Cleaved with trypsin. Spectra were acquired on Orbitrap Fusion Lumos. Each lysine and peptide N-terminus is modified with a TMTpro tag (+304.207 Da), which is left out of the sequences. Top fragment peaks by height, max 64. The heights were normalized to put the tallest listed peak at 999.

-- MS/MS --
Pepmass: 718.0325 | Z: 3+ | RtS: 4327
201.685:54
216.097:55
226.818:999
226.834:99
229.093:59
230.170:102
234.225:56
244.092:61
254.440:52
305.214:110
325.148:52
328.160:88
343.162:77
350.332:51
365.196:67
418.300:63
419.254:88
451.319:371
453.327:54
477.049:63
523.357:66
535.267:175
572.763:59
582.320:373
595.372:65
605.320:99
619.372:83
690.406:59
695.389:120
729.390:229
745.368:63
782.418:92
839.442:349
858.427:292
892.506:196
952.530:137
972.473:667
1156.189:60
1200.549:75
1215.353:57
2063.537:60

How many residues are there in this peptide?
13 residues.

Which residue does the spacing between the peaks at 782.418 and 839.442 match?
Gap of 57.024 observed, consistent with residue mass 57.021 for glycine (G).

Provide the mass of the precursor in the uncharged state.
From (m/z − 1.00728) × 3 we get 2151.076 Da.

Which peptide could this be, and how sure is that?
1) NYFENPMIGSDQ(+0.98)K, probability 0.98

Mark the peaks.
216.097	EN-CO internal
244.092	EN internal
305.214	whole tag
419.254	b1
451.319	y1
582.320	b2
695.389	y3
729.390	b3
782.418	y4
839.442	y5
858.427	b4
952.530	y6
972.473	b5
1200.549	b7

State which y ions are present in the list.
y1, y3, y4, y5 and y6.